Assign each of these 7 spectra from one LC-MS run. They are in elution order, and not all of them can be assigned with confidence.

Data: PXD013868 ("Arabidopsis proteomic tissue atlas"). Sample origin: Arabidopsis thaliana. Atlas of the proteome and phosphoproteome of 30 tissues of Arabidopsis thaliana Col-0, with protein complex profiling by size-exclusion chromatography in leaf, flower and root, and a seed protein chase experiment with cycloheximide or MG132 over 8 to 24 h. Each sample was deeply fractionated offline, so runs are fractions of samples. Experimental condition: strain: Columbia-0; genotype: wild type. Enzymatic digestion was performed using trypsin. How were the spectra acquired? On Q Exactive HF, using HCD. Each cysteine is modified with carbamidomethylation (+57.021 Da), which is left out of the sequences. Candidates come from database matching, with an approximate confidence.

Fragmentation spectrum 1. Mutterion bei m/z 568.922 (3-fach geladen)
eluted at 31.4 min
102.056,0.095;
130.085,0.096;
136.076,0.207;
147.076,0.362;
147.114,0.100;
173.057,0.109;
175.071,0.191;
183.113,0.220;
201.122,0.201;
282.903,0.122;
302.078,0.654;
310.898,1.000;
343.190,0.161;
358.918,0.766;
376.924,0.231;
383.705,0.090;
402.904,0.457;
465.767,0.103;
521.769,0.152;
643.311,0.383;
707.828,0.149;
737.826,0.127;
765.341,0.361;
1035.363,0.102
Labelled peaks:
ion	m/z
y5^2	343.190
y8^2 +ELD	521.769
y10^2 +NE	643.311
y11^2 +E	707.828
y12^2 +D	765.341
b2 +SS	175.071
a2	147.076
immonium E	102.056
Match: SSDENEELDQERPR at M+1 - fairly high, 90%
Explained intensity: 29%; Source protein: Calmodulin binding protein PICBP (PICBP, A0A1P8BH59); Protein positions: 84-97; Species: Arabidopsis thaliana; Measured neutral mass: 1703.744 Da (M+1 peak); Residues whose order the peaks leave open: N5-E6, E7-D9, Q10-R14

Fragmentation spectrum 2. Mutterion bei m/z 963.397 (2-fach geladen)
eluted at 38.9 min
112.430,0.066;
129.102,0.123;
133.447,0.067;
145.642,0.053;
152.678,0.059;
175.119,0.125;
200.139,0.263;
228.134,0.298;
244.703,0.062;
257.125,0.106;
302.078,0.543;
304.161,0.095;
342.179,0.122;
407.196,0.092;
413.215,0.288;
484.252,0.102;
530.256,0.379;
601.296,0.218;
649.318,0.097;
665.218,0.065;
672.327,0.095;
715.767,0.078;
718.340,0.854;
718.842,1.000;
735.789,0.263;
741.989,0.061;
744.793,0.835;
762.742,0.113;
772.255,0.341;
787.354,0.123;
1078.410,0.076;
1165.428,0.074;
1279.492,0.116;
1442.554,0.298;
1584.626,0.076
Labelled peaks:
ion	m/z
y1 +R	175.119
y9	1078.410
y11 +NS	1279.492
y12 +Y	1442.554
y14 +AA	1584.626
b2 +NI	228.134
b3 +N	342.179
b4 +A	413.215
b5 +A	484.252
a2	200.139
int(NAA)	257.125
Match: NINAAYNSNPN(+0.98)DEDAM(+15.99)R - low, 50%; else NINAAYNSN(+0.98)PNDEDAM(+15.99)R - low, 40%
These differ only in where the modification sits.
Measured neutral mass: 1924.779 Da

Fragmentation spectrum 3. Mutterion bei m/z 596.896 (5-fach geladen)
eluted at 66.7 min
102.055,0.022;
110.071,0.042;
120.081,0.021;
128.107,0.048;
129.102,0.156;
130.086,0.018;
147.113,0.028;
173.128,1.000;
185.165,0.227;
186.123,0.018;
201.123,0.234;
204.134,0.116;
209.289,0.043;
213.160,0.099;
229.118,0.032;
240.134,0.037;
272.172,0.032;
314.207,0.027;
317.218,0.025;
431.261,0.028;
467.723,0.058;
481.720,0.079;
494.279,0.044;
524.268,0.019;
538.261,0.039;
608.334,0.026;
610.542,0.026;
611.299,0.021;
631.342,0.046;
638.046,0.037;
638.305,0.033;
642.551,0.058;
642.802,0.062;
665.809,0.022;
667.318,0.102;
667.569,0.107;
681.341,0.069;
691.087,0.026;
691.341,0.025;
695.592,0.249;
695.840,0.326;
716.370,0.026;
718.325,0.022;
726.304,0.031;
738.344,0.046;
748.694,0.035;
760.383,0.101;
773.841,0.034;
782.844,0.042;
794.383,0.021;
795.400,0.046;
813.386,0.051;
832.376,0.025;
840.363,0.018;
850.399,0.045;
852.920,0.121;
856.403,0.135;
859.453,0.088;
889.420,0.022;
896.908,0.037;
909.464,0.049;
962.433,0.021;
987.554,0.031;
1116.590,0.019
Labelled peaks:
ion	m/z
y1 +K	147.113
y2 +G	204.134
y3 +I	317.218
y4 +N	431.261
y6 +AE	631.342
y7 +E	760.383
y8 +V	859.453
y9 +K	987.554
y9^2	494.279
y10 +E	1116.590
y11^2 +V	608.334
y13^2 +SE	716.370
y15^2 +SA	795.400
y16^2 +D	852.920
y17^2 +I	909.464
y19^3 +SH	681.341
y21^3 +SD	748.694
y22^3 +H	794.383
y23^3 +G	813.386
y24^3 +E	856.403
y25^3 +V	889.420
b2 +SI	201.123
b3 +L	314.207
b13^2	695.840
b24^3	850.399
y1-H2O	129.102
y1-NH3	130.086
y2-H2O	186.123
a2	173.128
int(LV-CO)	185.165
int(LV)	213.160
int(VE)	229.118
immonium E	102.055
immonium H	110.071
Match: SILVEGHSDSHIDSASEVEKVEAENIGK at M+1 - high, 99%
Explained intensity: 70%; Measured neutral mass: 2979.444 Da (M+1 peak); Residues whose order the peaks leave open: S1-I2, S8-D9, S10-H11, S14-A15, S16-E17, A23-E24

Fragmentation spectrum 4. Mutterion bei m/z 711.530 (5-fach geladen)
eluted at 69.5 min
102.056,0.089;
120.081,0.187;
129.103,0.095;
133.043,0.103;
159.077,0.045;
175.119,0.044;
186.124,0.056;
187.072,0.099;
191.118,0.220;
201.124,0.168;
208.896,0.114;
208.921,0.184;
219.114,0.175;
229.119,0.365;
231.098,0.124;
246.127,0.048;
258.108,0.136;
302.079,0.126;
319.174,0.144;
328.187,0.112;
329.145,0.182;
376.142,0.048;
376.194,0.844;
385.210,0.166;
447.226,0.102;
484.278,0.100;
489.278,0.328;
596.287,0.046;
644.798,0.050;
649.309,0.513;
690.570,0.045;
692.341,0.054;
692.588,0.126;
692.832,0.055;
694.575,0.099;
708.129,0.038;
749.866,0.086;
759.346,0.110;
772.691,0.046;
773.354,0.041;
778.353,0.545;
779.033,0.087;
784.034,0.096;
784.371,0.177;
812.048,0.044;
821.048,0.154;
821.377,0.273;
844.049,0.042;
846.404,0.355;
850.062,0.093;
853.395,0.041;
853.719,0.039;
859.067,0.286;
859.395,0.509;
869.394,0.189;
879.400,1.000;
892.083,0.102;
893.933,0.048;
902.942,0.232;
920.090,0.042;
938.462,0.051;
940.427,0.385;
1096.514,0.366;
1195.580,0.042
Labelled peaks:
ion	m/z
y1 +R	175.119
y3 +GS	319.174
y4 +G	376.194
y5 +I	489.278
y6 +C	649.309
y7 +E	778.353
y8 +T	879.400
b2 +AF	219.114
b4 +LD	447.226
b21^3	759.346
b23^3 +GQ	821.048
b24^3 +N	859.067
b25^3 +V	892.083
a2	191.118
int(TG)	159.077
int(EG)	187.072
int(VT)	201.124
int(LD)	229.119
int(TE)	231.098
int(EQ)	258.108
int(LDV)	328.187
immonium E	102.056
immonium F	120.081
immonium C(cam)	133.043
b23^3+i	821.377
b24^3+i	859.395
Match: AFLDVHEQEGSHAGGIHLEM(+15.99)TGQNVTECIGGSR at M+1 - medium, 80%
Measured neutral mass: 3552.614 Da (M+1 peak)

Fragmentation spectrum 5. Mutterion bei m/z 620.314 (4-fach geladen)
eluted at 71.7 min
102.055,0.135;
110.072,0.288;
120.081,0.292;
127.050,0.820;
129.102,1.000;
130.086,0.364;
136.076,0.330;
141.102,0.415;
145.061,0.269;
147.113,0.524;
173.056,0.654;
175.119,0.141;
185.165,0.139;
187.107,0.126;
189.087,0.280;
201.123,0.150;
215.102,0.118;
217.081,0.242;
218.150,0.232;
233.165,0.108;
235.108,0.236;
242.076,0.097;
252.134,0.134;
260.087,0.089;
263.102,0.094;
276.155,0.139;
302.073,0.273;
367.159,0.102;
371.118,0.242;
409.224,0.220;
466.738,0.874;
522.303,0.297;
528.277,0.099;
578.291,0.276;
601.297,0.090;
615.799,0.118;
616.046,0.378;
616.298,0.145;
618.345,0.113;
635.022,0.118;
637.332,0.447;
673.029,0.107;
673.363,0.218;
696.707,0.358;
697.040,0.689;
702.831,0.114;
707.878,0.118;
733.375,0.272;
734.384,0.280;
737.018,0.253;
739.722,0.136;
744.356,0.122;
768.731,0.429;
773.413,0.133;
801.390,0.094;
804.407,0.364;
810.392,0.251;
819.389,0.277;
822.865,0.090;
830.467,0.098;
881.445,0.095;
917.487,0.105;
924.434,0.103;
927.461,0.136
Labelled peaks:
ion	m/z
y1 +K	147.113
y2 +A	218.150
y6	618.345
y7 +D	733.375
y8 +A	804.407
y9 +L	917.487
y14^2	773.413
y18^3	673.029
y19^3 +A	696.707
y20^3 +E	739.722
y21^3 +S	768.731
b2 +GD	173.056
b3 +S	260.087
y1-H2O	129.102
y1-NH3	130.086
y2-NH3	201.123
y13-H2O^2	707.878
b3-H2O	242.076
b4-H2O	371.118
b13-H2O^2	702.831
a2	145.061
immonium E	102.055
immonium H	110.072
y18^3+i	673.363
y19^3+i	697.040
y7+i	734.384
Match: GDSEADDKLIQHLHLADGETLAK at M+2 - high, 99%
Explained intensity: 47%; Measured neutral mass: 2477.227 Da (M+2 peak); Residues whose order the peaks leave open: G1-D2, D6-L9, I10-H14, G18-L21

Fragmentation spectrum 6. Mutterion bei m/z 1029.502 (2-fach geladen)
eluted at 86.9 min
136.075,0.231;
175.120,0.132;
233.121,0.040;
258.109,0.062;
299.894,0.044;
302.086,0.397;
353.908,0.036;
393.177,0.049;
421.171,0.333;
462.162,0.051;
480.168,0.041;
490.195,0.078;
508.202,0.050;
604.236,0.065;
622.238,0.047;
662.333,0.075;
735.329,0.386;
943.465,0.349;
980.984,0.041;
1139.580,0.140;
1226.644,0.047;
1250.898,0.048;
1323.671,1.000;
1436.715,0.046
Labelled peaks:
ion	m/z
y1 +R	175.120
y7	943.465
y9 +PV	1139.580
y11 +PS	1323.671
y11^2	662.333
b2 +(+43.01)-VD	258.109
b3 +Y	421.171
b4 +S	508.202
b5 +N	622.238
b6 +L	735.329
b4-H2O	490.195
b5-H2O	604.236
a3	393.177
int(DYSN)	480.168
immonium Y	136.075
Match: (+43.01)-VDYSNLPSPVPYEELHR - fairly high, 90%
Explained intensity: 80%; Measured neutral mass: 2056.989 Da; Residues whose order the peaks leave open: V1-D2, P7-S8, P9-V10, P11-H16

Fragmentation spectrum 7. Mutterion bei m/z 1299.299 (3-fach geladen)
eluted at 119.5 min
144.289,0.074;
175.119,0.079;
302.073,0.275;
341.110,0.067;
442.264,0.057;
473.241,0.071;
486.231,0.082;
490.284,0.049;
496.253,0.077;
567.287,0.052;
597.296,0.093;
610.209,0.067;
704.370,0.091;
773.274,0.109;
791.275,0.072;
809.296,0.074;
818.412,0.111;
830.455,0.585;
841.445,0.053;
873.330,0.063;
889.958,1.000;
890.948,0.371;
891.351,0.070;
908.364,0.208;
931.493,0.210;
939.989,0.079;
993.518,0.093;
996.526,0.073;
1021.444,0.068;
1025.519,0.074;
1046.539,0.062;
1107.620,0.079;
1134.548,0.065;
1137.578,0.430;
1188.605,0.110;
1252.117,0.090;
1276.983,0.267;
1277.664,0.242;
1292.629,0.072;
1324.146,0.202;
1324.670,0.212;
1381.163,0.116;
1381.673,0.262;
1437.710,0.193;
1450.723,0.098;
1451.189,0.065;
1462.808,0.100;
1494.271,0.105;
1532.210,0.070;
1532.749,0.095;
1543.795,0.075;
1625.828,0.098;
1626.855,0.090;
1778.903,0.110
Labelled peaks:
ion	m/z
y1 +R	175.119
y6	704.370
y7 +N	818.412
y8 +I	931.493
y9 +D	1046.539
y10^2 +F	597.296
y14^2	841.445
y15 +P	1778.903
y15^2	889.958
y17^2 +NV	996.526
y20^2 +PQG	1137.578
y23^2 +GAT	1252.117
y25^2 +GS	1324.146
y26^2 +N	1381.163
y27^2 +L	1437.710
y28^2 +L	1494.271
y29^2 +V	1543.795
b7	809.296
b8 +V	908.364
b9 +L	1021.444
b10 +L	1134.548
b3-H2O	341.110
b7-H2O	791.275
b8-NH3	891.351
int(PFLD)	473.241
int(PQGNV)	496.253
y26^2+i	1381.673
Match: ENDEGTYVLLNGSGATPQGNVPFLDLFDINTGNKER at M+1 - fairly high, 85%
Explained intensity: 53%; Measured neutral mass: 3894.875 Da (M+1 peak); Residues whose order the peaks leave open: E1-Y7, G12-S13, G14-T16, P17-G19, N20-V21, F23-L26, T31-E35